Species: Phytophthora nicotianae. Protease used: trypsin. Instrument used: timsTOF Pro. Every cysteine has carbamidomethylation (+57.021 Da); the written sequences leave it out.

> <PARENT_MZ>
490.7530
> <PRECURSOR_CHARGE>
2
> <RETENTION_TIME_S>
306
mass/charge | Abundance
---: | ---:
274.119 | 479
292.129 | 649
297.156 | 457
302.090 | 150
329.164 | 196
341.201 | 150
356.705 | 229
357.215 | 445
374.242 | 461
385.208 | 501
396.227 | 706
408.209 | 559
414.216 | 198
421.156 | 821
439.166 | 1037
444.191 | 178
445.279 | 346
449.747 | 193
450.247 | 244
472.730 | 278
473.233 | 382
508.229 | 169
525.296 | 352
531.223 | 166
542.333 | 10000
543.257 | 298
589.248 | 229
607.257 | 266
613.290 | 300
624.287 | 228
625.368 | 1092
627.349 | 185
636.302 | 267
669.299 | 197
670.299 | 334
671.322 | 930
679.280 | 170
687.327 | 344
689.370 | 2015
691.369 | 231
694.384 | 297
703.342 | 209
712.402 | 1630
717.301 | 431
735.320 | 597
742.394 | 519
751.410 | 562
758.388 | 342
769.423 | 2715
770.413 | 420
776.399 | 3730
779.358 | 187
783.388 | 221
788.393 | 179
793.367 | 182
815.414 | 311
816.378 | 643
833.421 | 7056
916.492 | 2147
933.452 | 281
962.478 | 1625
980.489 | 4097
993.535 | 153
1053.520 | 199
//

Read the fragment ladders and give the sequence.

In neutral form, the 2+ precursor at m/z 490.7530 has a mass of 979.491 Da.

y series, read from the C-terminus, starting from water plus a proton (19.018):
y(n) 374.242: +355.224 = an unread stretch
y(n) 445.279: +71.037 = A
y(n) 542.333: +97.054 = P
y(n) 689.370: +147.037 = M(+15.99)
y(n) 776.399: +87.029 = S
y(n) 833.421: +57.022 = G
Gap from the last y ion to MH+: 147.08 = F

b-ion series, N-terminus onward, starting at 1.007 (a proton):
b(n) 292.129: +291.122 = a mass that would fit Q + Y
b(n) 439.166: +147.037 = M(+15.99)
b(n) 607.257: +168.091 = a mass that would fit A + P
b(n) 735.320: +128.063 = Q
From the final b ion to the whole peptide (MH+ minus water): 227.17 = a mass that would fit K + V

From these steps alone: FGSM(+15.99)PAQ<227.17>.

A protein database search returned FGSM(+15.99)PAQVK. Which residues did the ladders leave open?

227.17 Da is VK, whose residues add up to 227.163.
Peptide mass: 979.480 Da (calculated).

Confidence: 0.99
Peak annotations:
274.119: b3-H2O
292.129: b3
297.156: int(PAQ)
357.215: y3-NH3
374.242: y3
396.227: int(PAQV)
408.209: y8-H2O++
421.156: b4-H2O
439.166: b4
444.191: int(M(+15.99)PAQ)
445.279: y4
542.333: y5
543.257: b6-CH4SO
589.248: b6-H2O
607.257: b6
625.368: y6-CH4SO
671.322: b7-CH4SO
689.370: y6
712.402: y7-CH4SO
717.301: b7-H2O
735.320: b7
758.388: y7-H2O
769.423: y8-CH4SO
776.399: y7
815.414: y8-H2O
816.378: b8-H2O
833.421: y8
980.489: precursor